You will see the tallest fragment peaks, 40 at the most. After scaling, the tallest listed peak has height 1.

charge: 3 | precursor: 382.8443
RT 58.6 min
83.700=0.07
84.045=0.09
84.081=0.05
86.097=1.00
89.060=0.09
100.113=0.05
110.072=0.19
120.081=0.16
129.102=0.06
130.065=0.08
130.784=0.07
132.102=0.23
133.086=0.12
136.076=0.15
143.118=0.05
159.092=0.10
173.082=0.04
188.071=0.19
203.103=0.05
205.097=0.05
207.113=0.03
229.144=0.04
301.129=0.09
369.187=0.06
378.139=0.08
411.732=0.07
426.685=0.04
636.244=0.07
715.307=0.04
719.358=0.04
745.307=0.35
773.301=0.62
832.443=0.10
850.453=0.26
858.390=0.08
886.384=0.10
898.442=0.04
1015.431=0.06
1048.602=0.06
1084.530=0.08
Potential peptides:
1. YHDYGHLEL | confident
Modified residues: none
Formula: C53H71N13O16
Theoretical neutral mass: 1145.5142 Da
Precursor mass error: -2.7 ppm
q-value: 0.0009
Residues whose order the peaks leave open: Y1-H2, D3-G5
Assigned peaks: imm. L/I 86.097; b6 773.301; a6 745.307; y1 132.102; imm. H 110.072; imm. Y 136.076; b7 886.384; b2 301.129; imm. E-H2O 84.045; a7 858.390; b5 636.244; b8 1015.431

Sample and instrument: Organism of origin: Homo sapiens. Sample details: material: lung tumor tissue; clinical group: non-small cell lung carcinoma; extract: MHC class I immunoprecipitation (W6/32), eluted peptides. The peptides were not produced by a protease digestion step. Note that the instrument was orbitrap.